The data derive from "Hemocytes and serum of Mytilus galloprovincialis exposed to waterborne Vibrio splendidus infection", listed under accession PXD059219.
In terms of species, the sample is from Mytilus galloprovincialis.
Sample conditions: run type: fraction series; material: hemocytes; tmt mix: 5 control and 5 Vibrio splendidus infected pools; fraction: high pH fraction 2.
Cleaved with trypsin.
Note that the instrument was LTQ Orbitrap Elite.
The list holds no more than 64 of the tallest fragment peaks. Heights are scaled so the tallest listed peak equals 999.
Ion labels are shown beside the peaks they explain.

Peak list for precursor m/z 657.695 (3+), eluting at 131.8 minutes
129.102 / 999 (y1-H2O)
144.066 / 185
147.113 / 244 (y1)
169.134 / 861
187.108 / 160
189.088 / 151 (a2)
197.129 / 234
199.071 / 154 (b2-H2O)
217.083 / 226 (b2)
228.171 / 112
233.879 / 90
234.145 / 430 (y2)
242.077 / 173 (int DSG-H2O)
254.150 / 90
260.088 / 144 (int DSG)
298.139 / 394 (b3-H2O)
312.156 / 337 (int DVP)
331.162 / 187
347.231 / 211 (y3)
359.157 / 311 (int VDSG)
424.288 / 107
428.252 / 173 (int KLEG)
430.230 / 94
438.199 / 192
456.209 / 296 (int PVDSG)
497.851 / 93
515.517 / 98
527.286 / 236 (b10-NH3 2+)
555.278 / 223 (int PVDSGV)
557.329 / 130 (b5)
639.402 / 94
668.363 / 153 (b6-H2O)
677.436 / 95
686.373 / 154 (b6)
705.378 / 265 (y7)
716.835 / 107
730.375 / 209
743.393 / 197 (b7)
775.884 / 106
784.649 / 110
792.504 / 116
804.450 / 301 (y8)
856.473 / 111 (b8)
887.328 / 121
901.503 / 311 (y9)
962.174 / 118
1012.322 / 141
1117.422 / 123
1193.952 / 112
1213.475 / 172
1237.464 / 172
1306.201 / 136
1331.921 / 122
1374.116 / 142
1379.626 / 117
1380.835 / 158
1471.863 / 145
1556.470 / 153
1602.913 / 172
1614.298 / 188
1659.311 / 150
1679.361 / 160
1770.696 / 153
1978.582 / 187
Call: DTVKLEGIDVPVDSGVLSK
Estimated probability: 99%
Modified residues: none; Share of listed intensity explained: 50%; Backbone bonds with an ion: 11 of 18; Protein match: Uncharacterized protein (MGAL_10B051171, A0A8B6FB57); Location: 157-175; Organism: Mytilus galloprovincialis; Neutral mass: 1970.063 Da